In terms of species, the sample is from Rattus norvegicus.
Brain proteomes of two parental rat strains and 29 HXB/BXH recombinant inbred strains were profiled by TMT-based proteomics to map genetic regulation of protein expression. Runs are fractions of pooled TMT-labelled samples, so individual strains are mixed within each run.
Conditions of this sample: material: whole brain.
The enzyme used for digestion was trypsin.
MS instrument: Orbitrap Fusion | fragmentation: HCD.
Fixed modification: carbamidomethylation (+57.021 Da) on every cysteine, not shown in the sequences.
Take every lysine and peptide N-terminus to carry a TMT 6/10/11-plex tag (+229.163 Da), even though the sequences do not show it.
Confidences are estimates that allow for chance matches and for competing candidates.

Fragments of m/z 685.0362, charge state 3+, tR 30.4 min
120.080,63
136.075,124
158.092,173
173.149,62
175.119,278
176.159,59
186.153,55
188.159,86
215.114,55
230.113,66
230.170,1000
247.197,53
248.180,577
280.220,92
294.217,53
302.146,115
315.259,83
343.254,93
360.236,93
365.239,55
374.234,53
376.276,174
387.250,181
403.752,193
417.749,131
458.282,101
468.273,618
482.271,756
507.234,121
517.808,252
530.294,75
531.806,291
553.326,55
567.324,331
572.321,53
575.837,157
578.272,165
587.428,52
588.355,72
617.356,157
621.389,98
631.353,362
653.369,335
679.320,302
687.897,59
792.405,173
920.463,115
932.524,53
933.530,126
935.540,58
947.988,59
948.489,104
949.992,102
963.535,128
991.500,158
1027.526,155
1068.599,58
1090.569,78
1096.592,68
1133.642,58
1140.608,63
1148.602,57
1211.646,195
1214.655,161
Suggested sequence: KCSEVAQLTAGMSGR
Certainty: very high
Modified residues: only the fixed ones | Mass error: +0.3 ppm | Cleavages seen: 11 of 14 | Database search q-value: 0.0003 | Protein match: ATPase family AAA domain-containing protein 3A (Atad3a, Q3KRE0) | Position in protein: 513-527 | Species: Rattus norvegicus | Stretches of unproven order: G11-G14
Peak labels:
120.080,63 <?>
136.075,124 <?>
158.092,173 <y1-NH3>
173.149,62 <?>
175.119,278 <y1>
176.159,59 <?>
186.153,55 <?>
188.159,86 <?>
215.114,55 <y2-NH3>
230.113,66 <internal-TAG>
230.170,1000 <whole tag>
247.197,53 <?>
248.180,577 <?>
280.220,92 <?>
294.217,53 <b1++>
302.146,115 <y3-NH3>
315.259,83 <?>
343.254,93 <?>
360.236,93 <?>
365.239,55 <?>
374.234,53 <b2++>
376.276,174 <?>
387.250,181 <?>
403.752,193 <?>
417.749,131 <b3++>
458.282,101 <?>
468.273,618 <?>
482.271,756 <b4++>
507.234,121 <y5>
517.808,252 <?>
530.294,75 <?>
531.806,291 <b5++>
553.326,55 <?>
567.324,331 <b6++>
572.321,53 <?>
575.837,157 <?>
578.272,165 <y6>
587.428,52 <b1>
588.355,72 <?>
617.356,157 <?>
621.389,98 <?>
631.353,362 <b7++>
653.369,335 <?>
679.320,302 <y7>
687.897,59 <b8++>
792.405,173 <y8>
920.463,115 <y9>
932.524,53 <?>
933.530,126 <?>
935.540,58 <a4>
947.988,59 <?>
948.489,104 <?>
949.992,102 <?>
963.535,128 <b4>
991.500,158 <y10>
1027.526,155 <?>
1068.599,58 <?>
1090.569,78 <y11>
1096.592,68 <?>
1133.642,58 <b6>
1140.608,63 <?>
1148.602,57 <?>
1211.646,195 <?>
1214.655,161 <?>